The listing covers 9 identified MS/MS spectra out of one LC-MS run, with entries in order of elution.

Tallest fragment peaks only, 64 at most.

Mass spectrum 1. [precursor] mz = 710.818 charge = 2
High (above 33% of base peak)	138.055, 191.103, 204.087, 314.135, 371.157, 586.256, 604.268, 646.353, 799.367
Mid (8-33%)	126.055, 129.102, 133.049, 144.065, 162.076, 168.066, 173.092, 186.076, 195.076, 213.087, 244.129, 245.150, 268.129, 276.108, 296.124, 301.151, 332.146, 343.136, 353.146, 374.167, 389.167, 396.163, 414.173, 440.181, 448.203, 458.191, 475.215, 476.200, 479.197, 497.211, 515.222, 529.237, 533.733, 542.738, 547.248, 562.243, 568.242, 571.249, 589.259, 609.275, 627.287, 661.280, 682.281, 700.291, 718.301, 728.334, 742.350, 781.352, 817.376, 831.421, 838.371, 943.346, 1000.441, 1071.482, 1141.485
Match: (ac)-STTGSQGGVGGGGGGATA (confidence 99%)
Peaks accounted for: y2+ 191.103 | b4-H2O+ 371.157 | b3-H2O+ 314.135 | b9-H2O+ 799.367 | b4+ 389.167 | b7+ 661.280 | b9+ 817.376 | b8+ 718.301 | b2-H2O+ 213.087 | y2-H2O+ 173.092 | b5+ 476.200 | b3+ 332.146 | b5-H2O+ 458.191 | a5+ 448.203 | b8-H2O+ 700.291 | y4-H2O+ 301.151 | y11-H2O+ 742.350 | y8-H2O+ 529.237 | y8+ 547.248 | y3-H2O+ 244.129 | b15-H2O+ 1141.485 | internal TGSQ 374.167 | y15-H2O+ 1071.482

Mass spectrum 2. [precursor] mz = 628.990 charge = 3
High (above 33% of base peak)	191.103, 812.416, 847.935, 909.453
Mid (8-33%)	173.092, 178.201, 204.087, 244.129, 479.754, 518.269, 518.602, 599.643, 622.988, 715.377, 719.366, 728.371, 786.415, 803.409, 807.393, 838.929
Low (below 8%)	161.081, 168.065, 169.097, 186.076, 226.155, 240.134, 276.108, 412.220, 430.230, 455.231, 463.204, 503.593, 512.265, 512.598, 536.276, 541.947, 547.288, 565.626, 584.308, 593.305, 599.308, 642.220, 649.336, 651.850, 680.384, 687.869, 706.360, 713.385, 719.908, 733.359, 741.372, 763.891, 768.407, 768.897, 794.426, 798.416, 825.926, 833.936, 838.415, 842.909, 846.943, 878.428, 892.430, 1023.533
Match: APGQRAVNDPKYGTPAATA (confidence 90%)
Peaks accounted for: b9+ 909.453 | y2+ 191.103 | b17++ 847.935 | b16++ 812.416 | precursor-H2O+++ 622.988 | b17-H2O++ 838.929 | b14++ 728.371 | y10-H2O++ 479.754 | y2-H2O+ 173.092 | b16-H2O++ 803.409 | y3-H2O+ 244.129 | b14-H2O++ 719.366 | b8+ 794.426 | b7+ 680.384 | b9++ 455.231 | b2+ 169.097 | internal PKYGT 547.288 | y5-H2O+ 412.220 | internal PK 226.155 | internal PAA 240.134 | b9-NH3+ 892.430 | b12++ 649.336 | y5+ 430.230

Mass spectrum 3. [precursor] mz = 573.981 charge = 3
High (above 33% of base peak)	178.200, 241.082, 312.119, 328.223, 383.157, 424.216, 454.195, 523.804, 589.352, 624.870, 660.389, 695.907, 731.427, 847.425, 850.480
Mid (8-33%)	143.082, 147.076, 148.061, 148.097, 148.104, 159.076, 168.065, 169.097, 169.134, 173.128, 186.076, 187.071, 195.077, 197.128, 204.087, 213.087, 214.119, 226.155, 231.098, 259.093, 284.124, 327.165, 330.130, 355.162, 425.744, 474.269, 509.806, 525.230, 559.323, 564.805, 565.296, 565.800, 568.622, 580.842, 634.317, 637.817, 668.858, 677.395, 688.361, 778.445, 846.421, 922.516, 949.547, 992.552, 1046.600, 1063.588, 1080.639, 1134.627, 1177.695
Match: EEAAAAPPAKKEAQPVI (confidence 90%)
Peaks accounted for: y11++ 589.352 | b3-H2O+ 312.119 | b4-H2O+ 383.157 | y15++ 731.427 | y12++ 624.870 | y13++ 660.389 | y3+ 328.223 | b2-H2O+ 241.082 | y14++ 695.907 | b5-H2O+ 454.195 | a2+ 231.098 | b2+ 259.093 | y11+ 1177.695 | internal AAA 214.119 | y10+ 1080.639 | internal PV 197.128 | internal AA 143.082 | y11-NH3++ 580.842 | internal AP 169.097 | b6-H2O+ 525.230 | b3+ 330.130 | internal PV-CO 169.134

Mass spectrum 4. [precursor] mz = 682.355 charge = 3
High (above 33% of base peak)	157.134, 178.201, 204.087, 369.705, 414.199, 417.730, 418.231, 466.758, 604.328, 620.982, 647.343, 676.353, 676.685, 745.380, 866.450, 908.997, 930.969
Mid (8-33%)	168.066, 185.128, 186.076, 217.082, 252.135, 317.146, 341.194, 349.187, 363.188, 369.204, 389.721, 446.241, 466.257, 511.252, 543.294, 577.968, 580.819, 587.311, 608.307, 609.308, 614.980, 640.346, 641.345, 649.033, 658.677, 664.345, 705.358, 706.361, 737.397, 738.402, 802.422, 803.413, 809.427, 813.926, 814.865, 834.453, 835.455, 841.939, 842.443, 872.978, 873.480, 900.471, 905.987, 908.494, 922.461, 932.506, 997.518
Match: ALENKAEEVGEREVKKES (confidence 90%)
Peaks accounted for: precursor-NH3+++ 676.685 | y16++ 930.969 | y13++ 745.380 | y15++ 866.450 | a2+ 157.134 | precursor-H2O+++ 676.353 | y16+++ 620.982 | b15++ iso1 842.443 | b2+ 185.128 | b15++ 841.939 | y15+++ 577.968 | b16++ 905.987 | y16-NH3++ 922.461 | y2-H2O+ 217.082 | y10++ 580.819 | y17+++ 658.677 | y14++ 809.427 | y3+ 363.188

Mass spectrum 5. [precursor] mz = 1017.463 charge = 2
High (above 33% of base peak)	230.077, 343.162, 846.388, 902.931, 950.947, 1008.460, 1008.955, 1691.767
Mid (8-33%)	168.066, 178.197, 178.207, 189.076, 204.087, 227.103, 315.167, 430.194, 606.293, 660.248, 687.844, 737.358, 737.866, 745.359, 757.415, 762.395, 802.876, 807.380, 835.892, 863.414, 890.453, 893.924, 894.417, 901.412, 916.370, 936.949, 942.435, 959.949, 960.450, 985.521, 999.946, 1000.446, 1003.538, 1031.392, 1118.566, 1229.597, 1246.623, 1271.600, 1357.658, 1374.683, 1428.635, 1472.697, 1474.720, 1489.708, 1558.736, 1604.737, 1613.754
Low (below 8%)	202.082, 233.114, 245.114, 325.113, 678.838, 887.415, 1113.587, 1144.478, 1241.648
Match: NDISDDQQDIQRGKGMVD (confidence 99%)
Peaks accounted for: precursor-NH3++ 1008.955 | b2+ 230.077 | y16++ 902.931 | b3+ 343.162 | y15+ 1691.767 | b17++ 950.947 | precursor-H2O++ 1008.460 | y15++ 846.388 | y9+ 1003.538 | y13++ 745.359 | b16++ 901.412 | y12+ 1374.683 | y10+ 1118.566 | b12+ 1428.635 | y7+ 762.395 | y11+ 1246.623 | b6+ 660.248 | b15++ 835.892 | y13+ 1489.708 | y8+ 890.453 | y6+ 606.293 | b9+ 1031.392 | y14+ 1604.737 | y12++ 687.844 | y17++ 960.450 | b14++ 807.380 | b4+ 430.194 | a3+ 315.167 | y16-NH3++ 894.417 | y9-H2O+ 985.521 | b17-NH3++ 942.435 | y12-NH3+ 1357.658 | b8+ 916.370 | b14+ 1613.754 | y14++ 802.876 | y16-H2O++ 893.924 | y11-NH3+ 1229.597 | b10+ 1144.478 | y2+ 233.114 | y12-H2O++ 678.838 | a2+ 202.082

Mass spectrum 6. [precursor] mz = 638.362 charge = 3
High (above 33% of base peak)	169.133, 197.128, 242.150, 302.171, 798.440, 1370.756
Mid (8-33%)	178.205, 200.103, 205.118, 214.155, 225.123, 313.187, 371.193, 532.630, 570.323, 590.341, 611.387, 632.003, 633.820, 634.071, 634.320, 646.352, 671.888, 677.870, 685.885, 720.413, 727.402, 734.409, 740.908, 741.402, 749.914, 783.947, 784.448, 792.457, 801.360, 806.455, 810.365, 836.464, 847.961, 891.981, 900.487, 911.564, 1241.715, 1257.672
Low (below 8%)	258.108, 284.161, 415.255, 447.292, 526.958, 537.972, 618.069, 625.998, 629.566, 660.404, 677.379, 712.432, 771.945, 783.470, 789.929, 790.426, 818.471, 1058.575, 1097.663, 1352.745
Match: IQEGSSVKATGKIAQIPVS (confidence 90%)
Peaks accounted for: y3+ 302.171 | b2+ 242.150 | internal PV 197.128 | internal PV-CO 169.133 | b14+ 1370.756 | b16++ 806.455 | y17++ 836.464 | b15++ 749.914 | b15-NH3++ 741.402 | b2-NH3+ 225.123 | b14++ 685.885 | b3+ 371.193 | b15-H2O++ 740.908 | a2+ 214.155 | internal IAQ 313.187 | y18-NH3++ 891.981 | y2+ 205.118 | internal AQ 200.103 | internal QE 258.108 | b14-H2O+ 1352.745 | y3-H2O+ 284.161 | y4+ 415.255 | y16++ 771.945

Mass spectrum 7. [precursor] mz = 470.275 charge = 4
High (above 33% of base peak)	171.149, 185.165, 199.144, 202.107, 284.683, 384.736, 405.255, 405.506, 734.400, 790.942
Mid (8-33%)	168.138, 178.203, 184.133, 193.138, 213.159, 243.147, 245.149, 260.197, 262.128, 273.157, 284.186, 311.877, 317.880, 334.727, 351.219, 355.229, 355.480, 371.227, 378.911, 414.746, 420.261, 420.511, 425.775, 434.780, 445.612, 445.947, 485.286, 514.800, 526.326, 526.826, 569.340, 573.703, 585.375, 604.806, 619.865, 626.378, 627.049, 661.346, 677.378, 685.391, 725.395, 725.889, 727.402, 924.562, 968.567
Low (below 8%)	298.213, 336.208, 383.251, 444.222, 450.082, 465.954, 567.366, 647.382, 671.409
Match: VVVINDTGGVKQASHLLK (confidence 90%)
Peaks accounted for: y14++ 734.400 | a2+ 171.149 | b2+ 199.144 | y15++ 790.942 | y12++ 619.865 | y13++ 677.378 | y14-NH3++ 725.889 | y11++ 569.340 | y2+ 260.197 | y14-H2O++ 725.395 | y8+ 924.562 | b3+ 298.213

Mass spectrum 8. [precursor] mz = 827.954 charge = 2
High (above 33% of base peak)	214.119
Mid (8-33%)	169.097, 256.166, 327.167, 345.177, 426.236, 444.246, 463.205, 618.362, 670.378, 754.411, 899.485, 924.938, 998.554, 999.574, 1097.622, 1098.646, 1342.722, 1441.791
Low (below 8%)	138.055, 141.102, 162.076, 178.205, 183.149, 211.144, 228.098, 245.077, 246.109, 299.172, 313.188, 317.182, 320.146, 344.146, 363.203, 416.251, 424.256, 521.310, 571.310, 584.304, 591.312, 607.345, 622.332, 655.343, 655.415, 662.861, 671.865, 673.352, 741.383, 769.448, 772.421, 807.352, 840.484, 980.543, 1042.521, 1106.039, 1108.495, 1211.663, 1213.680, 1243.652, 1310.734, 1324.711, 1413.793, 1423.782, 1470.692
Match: ASSVVAPVSLAAASPAAVS (confidence 90%)
Peaks accounted for: b4-H2O+ 327.167 | b4+ 345.177 | b5+ 444.246 | b5-H2O+ 426.236 | y8-H2O+ 655.343 | b14+ 1211.663 | b3+ 246.109 | b3-H2O+ 228.098 | y8+ 673.352 | a5+ 416.251 | y15+ 1310.734 | y7-H2O+ 584.304 | a4+ 317.182

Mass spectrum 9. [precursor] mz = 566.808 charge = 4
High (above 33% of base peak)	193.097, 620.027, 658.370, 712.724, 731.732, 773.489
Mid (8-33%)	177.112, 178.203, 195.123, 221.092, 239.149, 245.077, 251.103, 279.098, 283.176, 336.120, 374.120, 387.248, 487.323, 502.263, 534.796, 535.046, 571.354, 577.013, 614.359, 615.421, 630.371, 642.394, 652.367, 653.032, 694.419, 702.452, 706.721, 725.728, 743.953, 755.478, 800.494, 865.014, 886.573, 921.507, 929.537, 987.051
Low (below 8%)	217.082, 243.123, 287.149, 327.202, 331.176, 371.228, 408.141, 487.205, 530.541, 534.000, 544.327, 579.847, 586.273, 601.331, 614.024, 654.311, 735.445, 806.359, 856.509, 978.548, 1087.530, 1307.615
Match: AGYDEELVKTANSIASKGKGIL (confidence 99%)
Peaks accounted for: y19+++ 658.370 | y21+++ 731.732 | y20+++ 712.724 | y8+ 773.489 | y18+++ 620.027 | internal GY-CO 193.097 | y14++ 694.419 | y7+ 702.452 | y15++ 743.953 | y16++ 800.494 | y19++ 987.051 | y20++++ iso1 535.046 | y17++ 865.014 | y13++ 630.371 | y8++ 387.248 | y20++++ 534.796 | internal YD 279.098 | y18++ 929.537 | y5+ 487.323 | internal DEE 374.120 | internal GY 221.092 | internal GYD 336.120 | y17+++ 577.013 | internal DE 245.077 | y8-H2O+ 755.478 | y9+ 886.573 | y6+ 615.421 | internal YD-CO 251.103 | internal DEEL 487.205 | y17-NH3++ 856.509 | y11++ 544.327 | y16+++ 534.000 | y15-NH3++ 735.445 | internal DE-CO 217.082 | internal YDE 408.141 | y12++ 579.847

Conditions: In terms of species, the sample is from Physcomitrium patens. Sample details: material: gametophore; extract: endogenous peptides. Peptides analyzed as is, no protease digest. The spectra come from Q Exactive HF, and fragmentation was by HCD.